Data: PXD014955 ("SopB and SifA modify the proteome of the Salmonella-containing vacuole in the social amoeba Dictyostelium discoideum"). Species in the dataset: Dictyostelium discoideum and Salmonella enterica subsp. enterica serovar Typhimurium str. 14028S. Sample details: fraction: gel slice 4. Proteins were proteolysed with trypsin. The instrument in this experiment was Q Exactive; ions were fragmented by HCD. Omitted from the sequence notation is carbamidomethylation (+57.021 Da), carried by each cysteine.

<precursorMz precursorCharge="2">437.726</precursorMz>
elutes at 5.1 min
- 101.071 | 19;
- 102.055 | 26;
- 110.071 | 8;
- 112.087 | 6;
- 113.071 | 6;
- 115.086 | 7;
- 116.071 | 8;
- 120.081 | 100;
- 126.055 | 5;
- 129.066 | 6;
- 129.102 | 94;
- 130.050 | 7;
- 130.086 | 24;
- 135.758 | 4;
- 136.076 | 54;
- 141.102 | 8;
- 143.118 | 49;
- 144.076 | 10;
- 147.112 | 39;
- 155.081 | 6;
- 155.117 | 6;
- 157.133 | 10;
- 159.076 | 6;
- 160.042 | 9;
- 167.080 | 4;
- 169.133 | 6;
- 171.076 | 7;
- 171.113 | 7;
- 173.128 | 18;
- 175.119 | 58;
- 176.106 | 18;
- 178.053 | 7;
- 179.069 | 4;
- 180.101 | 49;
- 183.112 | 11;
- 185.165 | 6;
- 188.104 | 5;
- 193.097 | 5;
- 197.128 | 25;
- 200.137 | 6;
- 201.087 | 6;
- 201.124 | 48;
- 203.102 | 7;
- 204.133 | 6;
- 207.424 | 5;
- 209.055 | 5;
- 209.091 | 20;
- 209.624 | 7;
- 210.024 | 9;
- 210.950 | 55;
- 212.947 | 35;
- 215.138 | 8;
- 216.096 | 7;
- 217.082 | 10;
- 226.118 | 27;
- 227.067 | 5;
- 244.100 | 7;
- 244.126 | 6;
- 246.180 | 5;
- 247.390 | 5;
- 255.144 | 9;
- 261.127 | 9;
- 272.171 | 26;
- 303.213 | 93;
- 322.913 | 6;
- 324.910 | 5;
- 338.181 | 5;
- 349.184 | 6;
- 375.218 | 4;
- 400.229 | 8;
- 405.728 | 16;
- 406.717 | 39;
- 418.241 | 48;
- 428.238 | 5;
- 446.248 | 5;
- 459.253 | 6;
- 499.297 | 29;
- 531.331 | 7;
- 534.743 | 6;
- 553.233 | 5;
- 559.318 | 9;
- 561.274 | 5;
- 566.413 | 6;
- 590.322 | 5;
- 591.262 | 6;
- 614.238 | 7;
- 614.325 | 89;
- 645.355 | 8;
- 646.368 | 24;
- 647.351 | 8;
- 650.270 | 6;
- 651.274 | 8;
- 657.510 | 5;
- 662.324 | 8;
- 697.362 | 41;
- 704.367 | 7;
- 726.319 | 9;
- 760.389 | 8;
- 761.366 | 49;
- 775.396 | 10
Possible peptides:
1. IM[Oxidation]DVQPR | near certain, 99%
Chemical formula: C36H63N11O12S
Matched intensity: 23%
Backbone bonds with an ion: 6 of 6
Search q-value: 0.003
Species: Dictyostelium discoideum
Assignments: {"y1": 175.119, "y2": 272.171, "y3": 400.229, "y4": 499.297, "y5": 614.325, "y6": 761.366, "b2": 261.127, "y2-NH3": 255.144, "y6-CH4SO": 697.362, "b2-CH4SO": 197.128, "parent-CH4SO 2+": 405.728, "imm. Q": 101.071, "imm. R-NH3": 112.087}